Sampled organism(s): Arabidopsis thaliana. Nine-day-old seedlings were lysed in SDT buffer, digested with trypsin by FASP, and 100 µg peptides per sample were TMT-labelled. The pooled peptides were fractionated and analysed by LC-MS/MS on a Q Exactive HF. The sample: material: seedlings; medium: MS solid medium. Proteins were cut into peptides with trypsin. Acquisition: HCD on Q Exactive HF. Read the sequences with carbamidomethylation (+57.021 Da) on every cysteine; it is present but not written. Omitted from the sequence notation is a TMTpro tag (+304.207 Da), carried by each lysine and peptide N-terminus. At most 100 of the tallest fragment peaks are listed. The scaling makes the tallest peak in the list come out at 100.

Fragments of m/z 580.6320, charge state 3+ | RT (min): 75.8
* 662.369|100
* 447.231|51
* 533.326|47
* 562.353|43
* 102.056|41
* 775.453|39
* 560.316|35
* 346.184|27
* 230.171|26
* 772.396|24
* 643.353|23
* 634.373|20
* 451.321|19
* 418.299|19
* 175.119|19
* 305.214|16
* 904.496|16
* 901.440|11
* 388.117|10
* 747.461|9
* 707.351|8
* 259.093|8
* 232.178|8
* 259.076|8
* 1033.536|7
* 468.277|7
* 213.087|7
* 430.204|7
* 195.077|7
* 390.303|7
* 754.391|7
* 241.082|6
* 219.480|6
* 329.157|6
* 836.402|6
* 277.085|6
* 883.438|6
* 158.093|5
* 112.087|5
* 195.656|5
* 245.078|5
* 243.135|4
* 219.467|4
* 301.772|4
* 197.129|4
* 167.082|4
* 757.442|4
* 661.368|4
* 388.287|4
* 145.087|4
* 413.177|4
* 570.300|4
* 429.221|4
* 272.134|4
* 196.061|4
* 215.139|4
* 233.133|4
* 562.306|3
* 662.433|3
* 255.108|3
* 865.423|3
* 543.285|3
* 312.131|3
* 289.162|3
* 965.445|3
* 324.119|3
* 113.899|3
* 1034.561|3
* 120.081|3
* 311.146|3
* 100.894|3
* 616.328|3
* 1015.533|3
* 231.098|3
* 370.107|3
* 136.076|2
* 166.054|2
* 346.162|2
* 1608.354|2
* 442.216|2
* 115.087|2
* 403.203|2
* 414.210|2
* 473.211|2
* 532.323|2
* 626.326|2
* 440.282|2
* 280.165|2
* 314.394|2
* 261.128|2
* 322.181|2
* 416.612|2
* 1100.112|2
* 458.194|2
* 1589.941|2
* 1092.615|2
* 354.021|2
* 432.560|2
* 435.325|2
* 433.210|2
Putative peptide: IDELEEM(ox)LTGNR (prob. 0.99)
Monoisotopic mass: 1738.8732 Da
Precursor error: +0.6 ppm
Matched intensity: 70%
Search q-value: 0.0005
Stretches of unproven order: none
Ions assigned: 662.37 = b3, 447.23 = y4, 533.33 = b2, 102.06 = E immonium, 775.45 = b4, 560.32 = y5, 346.18 = y3, 772.40 = y7-CH4SO, 643.35 = y6-CH4SO, 634.37 = a3, 418.30 = b1, 175.12 = y1, 305.21 = tag ion, 904.50 = b5, 901.44 = y8-CH4SO, 747.46 = a4, 707.35 = y6, 259.09 = int. EE, 259.08 = int. EM(ox)-H2O, 1033.54 = b6, 430.20 = y4-NH3, 390.30 = a1, 241.08 = int. EE-H2O, 329.16 = y3-NH3, 836.40 = y7, 277.09 = int. EM(ox), 158.09 = y1-NH3, 112.09 = R-NH3 immonium, 245.08 = int. DE, 243.14 = int. EL, 197.13 = int. LT-H2O, 757.44 = b4-H2O, 145.09 = y2++, 429.22 = y4-H2O, 272.13 = y2-NH3, 215.14 = int. LT, 233.13 = int. M(ox)L-CO, 543.29 = y5-NH3, 289.16 = y2, 965.45 = y8, 1015.53 = b6-H2O, 231.10 = int. EE-CO, 261.13 = int. M(ox)L